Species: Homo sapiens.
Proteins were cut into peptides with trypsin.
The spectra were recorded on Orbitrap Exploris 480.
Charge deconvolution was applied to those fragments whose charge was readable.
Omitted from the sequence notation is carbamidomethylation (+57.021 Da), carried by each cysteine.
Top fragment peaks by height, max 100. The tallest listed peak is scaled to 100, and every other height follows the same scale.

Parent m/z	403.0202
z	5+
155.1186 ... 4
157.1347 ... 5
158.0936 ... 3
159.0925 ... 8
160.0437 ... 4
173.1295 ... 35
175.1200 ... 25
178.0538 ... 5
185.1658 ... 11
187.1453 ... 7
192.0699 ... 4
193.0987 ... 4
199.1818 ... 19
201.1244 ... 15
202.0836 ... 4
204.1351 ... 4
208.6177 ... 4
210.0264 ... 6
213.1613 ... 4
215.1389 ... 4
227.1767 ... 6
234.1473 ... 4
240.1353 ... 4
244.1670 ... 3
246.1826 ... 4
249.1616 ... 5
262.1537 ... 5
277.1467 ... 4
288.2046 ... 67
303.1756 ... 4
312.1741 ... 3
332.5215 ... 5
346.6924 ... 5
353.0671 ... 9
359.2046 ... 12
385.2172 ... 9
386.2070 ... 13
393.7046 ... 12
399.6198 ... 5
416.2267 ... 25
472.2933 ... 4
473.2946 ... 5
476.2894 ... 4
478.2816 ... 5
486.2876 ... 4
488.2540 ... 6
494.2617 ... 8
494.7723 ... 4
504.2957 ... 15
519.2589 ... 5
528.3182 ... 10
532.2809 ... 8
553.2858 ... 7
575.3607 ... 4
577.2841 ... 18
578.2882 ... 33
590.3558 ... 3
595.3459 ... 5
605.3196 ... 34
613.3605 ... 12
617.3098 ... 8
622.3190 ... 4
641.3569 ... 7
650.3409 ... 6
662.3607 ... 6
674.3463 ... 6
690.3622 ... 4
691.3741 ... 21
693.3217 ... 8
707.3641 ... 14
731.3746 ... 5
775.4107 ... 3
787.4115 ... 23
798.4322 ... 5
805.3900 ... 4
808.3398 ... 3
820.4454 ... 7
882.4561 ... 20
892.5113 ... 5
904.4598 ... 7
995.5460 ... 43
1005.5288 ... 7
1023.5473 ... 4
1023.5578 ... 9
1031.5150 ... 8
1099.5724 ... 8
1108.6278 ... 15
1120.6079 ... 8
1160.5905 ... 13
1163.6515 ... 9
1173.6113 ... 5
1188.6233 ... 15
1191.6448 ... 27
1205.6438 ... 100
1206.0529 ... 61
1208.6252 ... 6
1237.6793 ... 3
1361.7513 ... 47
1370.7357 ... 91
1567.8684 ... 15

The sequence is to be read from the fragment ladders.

For precursor m/z 403.0202 and charge 5+: neutral mass 2010.065 Da.

The y-ion series, read from the C-terminus, with a start of 19.018 (water plus a proton):
y1 175.1200: +156.1022 = R
y2 262.1537: +87.0337 = S
y3 359.2046: +97.0509 = P
y4 416.2267: +57.0221 = G
y5 553.2858: +137.0591 = H
y6 650.3409: +97.0551 = P
y7 707.3641: +57.0232 = G
y8 820.4454: +113.0813 = L/I
y? 1370.7357: +550.2903 = residues left unassigned
Between the last y ion and the whole peptide (MH+): 640.34 = residues left unassigned

b ladder as read from the N-terminus, with a proton (1.007) as the base:
b? 504.2957: +503.2884 = residues left unassigned
b? 641.3569: +137.0612 = H
b? 1023.5473: +382.1904 = residues left unassigned
b? 1120.6079: +97.0606 = P
b? 1191.6448: +71.0369 = A
b? 1361.7513: +170.1065 = a gap (could be A + V, or G + L/I, in either order)

The steps fix <gap 503.2884>H<gap 382.1904>PALGPHGPSR, where a mass stands for residues that they leave open. Leu and Ile weigh the same, so both are written L.

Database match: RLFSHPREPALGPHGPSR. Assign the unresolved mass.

Gap 503.2884 -> RLFS (503.286)
Gap 382.1904 -> PRE (382.196)
Whole peptide: calculated 2010.066 Da, measured 2010.065.

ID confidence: 0.99
Annotation: 158.0936 y1-NH3, 175.1200 y1, 208.6177 y4++, 262.1537 y2, 277.1467 y5++, 312.1741 b5-H2O++, 359.2046 y3, 399.6198 precursor-NH3^5, 416.2267 y4, 486.2876 b4-H2O, 494.7723 y10++, 504.2957 b4, 532.2809 y15+++, 553.2858 y5, 613.3605 a5, 641.3569 b5, 650.3409 y6, 707.3641 y7, 798.4322 b14++, 820.4454 y8, 1023.5473 b8, 1099.5724 y11-H2O, 1120.6079 b9, 1163.6515 a10, 1191.6448 b10, 1361.7513 b12, 1370.7357 y13